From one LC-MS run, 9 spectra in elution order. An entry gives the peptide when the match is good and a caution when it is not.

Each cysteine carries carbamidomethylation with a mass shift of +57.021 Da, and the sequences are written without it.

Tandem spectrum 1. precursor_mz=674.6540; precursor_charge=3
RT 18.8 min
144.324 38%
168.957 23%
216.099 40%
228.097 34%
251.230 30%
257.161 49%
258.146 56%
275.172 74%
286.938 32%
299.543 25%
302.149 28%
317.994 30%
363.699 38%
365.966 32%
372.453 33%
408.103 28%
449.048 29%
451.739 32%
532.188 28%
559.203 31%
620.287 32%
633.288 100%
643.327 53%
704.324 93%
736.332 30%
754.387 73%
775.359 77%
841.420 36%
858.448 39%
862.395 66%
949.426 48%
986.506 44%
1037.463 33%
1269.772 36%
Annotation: 275.172 -> y2, 633.288 -> y6, 704.324 -> y7, 775.359 -> y8, 862.395 -> y9, 949.426 -> y10, 986.506 -> b9, 257.161 -> y2-H2O, 258.146 -> y2-NH3
Leading candidate: RSSRPSVSQ(+0.98)SSSAAGDADQK [0.85]
Precursor error: -0.4 ppm
Protein's organism: Sparus aurata
Observed mass: 2020.940 Da

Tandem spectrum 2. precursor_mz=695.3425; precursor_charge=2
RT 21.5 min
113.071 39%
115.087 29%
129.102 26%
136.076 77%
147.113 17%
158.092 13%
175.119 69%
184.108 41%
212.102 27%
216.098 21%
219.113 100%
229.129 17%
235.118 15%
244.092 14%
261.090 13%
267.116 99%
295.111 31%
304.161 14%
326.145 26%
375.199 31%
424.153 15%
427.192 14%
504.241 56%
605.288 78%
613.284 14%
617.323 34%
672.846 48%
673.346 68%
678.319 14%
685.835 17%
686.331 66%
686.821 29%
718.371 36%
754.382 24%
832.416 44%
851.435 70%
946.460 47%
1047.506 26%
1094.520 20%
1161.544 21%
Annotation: 175.119 -> y1, 304.161 -> y2, 375.199 -> y3, 504.241 -> y4, 605.288 -> y5, 718.371 -> y6, 832.416 -> y7, 946.460 -> y8, 1047.506 -> y9, 158.092 -> y1-NH3, 326.145 -> b3-NH3, 427.192 -> b4-NH3, 686.331 -> precursor-H2O++, 686.821 -> precursor-NH3++
Leading candidate: RAN(+0.98)TNNLTEAER [0.65]; or RANTNNLTEAER with an M+1 precursor [0.20]
The extra dalton could be deamidation or an isotope peak.
Protein's organism: Sparus aurata
Observed mass: 1388.670 Da

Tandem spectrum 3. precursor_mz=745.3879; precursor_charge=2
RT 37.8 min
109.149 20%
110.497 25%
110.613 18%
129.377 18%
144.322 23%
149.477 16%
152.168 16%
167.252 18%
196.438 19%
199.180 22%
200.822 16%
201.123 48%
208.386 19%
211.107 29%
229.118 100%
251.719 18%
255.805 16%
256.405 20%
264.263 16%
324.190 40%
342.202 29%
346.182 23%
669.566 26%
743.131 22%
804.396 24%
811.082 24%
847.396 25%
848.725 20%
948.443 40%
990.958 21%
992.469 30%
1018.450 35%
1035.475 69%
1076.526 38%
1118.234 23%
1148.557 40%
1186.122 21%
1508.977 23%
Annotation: 346.182 -> y4, 847.396 -> y8, 948.443 -> y9, 1035.475 -> y10, 1148.557 -> y11, 229.118 -> b2, 342.202 -> b3, 1018.450 -> y10-NH3, 211.107 -> b2-H2O, 324.190 -> b3-H2O, 201.123 -> a2
Leading candidate: EVLLSTSQER(+0.98)GGGR [0.90]
Precursor error: +5.4 ppm
Protein's organism: Sparus aurata
Observed mass: 1488.761 Da

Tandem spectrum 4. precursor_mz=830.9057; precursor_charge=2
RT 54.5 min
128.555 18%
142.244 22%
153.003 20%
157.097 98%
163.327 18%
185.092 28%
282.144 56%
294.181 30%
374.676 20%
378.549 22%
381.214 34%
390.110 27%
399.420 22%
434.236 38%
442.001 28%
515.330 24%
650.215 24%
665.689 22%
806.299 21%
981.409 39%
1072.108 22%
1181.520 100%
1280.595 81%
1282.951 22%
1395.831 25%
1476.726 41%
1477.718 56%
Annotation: 434.236 -> y4, 981.409 -> y9, 1181.520 -> y11, 1280.595 -> y12, 1476.726 -> y14, 185.092 -> b2, 282.144 -> b3, 381.214 -> b4, 157.097 -> a2, 294.181 -> internal PPV, 1477.718 -> y14 13C
Leading candidate: SPPVVSLETSDDGTTR [0.90]
Precursor error: +1.0 ppm
Protein's organism: Sparus aurata
Observed mass: 1659.797 Da
Termini: one end was not made by the enzyme

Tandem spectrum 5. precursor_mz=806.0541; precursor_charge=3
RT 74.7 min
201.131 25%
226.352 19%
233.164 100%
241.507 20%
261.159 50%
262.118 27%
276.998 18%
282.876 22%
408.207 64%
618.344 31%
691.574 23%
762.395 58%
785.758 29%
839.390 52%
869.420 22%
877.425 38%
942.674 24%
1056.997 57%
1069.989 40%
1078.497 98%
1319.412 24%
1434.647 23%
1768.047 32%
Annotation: 408.207 -> y4, 618.344 -> y6, 762.395 -> y8, 877.425 -> y9, 1434.647 -> y14, 839.390 -> y16++, 261.159 -> b2, 233.164 -> a2
Leading candidate: IFSSFRSRPAEEMDSGPISSSK with an M+1 precursor [0.90]
Protein's organism: Sparus aurata
Observed mass: 2415.140 Da (M+1 peak)

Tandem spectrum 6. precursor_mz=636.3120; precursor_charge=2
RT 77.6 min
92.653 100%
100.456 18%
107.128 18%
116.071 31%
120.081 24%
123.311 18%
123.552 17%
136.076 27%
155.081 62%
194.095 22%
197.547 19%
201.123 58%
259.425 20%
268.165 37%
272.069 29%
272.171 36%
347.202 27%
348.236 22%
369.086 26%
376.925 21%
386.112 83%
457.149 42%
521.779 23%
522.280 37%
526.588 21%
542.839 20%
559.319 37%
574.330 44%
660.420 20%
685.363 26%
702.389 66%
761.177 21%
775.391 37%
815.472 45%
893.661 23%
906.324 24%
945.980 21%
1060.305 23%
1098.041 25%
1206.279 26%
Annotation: 347.202 -> y3, 574.330 -> y5, 702.389 -> y6, 815.472 -> y7, 272.069 -> b2, 386.112 -> b3, 457.149 -> b4, 685.363 -> y6-NH3, 369.086 -> b3-NH3
Leading candidate: CQ(-17.03)NALQQVTAR [0.40]; or CQN(-17.03)ALQQVTAR [0.35]
The doubt is over which residue is modified.
Observed mass: 1270.609 Da

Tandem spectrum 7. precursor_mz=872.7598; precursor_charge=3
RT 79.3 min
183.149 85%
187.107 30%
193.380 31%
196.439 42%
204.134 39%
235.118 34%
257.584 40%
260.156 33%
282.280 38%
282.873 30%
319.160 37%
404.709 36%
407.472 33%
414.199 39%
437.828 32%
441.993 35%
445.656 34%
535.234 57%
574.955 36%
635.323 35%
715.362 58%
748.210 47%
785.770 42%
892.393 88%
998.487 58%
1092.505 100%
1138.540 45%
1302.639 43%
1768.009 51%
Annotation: 204.134 -> y2, 319.160 -> y3, 535.234 -> y5, 892.393 -> y8, 1092.505 -> y10, 1302.639 -> y12, 998.487 -> b11, 187.107 -> y2-NH3, 414.199 -> b5-H2O, 1138.540 -> b13-H2O
Leading candidate: ASSSVSIAHSASATGPISIDEIDTDGK [0.90]
Precursor error: +0.5 ppm
Protein's organism: Sparus aurata
Observed mass: 2615.258 Da
Termini: one end was not made by the enzyme

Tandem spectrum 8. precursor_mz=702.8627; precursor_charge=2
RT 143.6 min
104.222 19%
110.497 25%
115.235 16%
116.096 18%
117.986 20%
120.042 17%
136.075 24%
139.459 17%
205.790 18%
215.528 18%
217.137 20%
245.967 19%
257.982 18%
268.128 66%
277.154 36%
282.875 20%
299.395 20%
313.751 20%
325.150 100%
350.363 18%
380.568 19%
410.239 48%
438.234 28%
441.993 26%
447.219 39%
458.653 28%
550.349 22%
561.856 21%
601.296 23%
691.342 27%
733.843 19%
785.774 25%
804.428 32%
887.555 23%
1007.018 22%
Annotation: 447.219 -> y4, 691.342 -> y6, 804.428 -> y7, 268.128 -> b3, 325.150 -> b4, 438.234 -> b5, 601.296 -> b6, 410.239 -> a5, 136.075 -> Imm-Y
Leading candidate: IN(-17.03)GGIYLMIDNAK [0.70]
Observed mass: 1403.711 Da

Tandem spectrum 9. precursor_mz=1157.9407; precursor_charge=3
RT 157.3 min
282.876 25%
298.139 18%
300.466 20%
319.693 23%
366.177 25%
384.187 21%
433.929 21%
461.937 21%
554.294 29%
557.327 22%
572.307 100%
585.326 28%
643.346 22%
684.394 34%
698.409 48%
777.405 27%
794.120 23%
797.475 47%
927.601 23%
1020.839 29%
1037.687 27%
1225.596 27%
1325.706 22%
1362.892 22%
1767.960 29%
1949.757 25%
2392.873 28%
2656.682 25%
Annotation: 572.307 -> y6, 643.346 -> y7, 585.326 -> b6, 698.409 -> b7, 797.475 -> b8, 554.294 -> y6-H2O, 557.327 -> a6, 384.187 -> internal APQS
Leading candidate: GLLDSVIVPVQGIVNNAATYLGISDSSSGAPQSAGI with an M+1 precursor [0.55]
Observed mass: 3470.800 Da (M+1 peak)

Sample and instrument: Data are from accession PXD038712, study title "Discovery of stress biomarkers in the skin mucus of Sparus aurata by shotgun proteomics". The sample is from Sparus aurata. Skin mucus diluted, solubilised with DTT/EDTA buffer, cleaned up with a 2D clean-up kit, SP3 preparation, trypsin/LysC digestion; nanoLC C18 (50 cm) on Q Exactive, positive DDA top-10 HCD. Experimental condition: material: skin mucus; treatment: hypoxia. Protease: trypsin. The spectra were recorded on Q Exactive.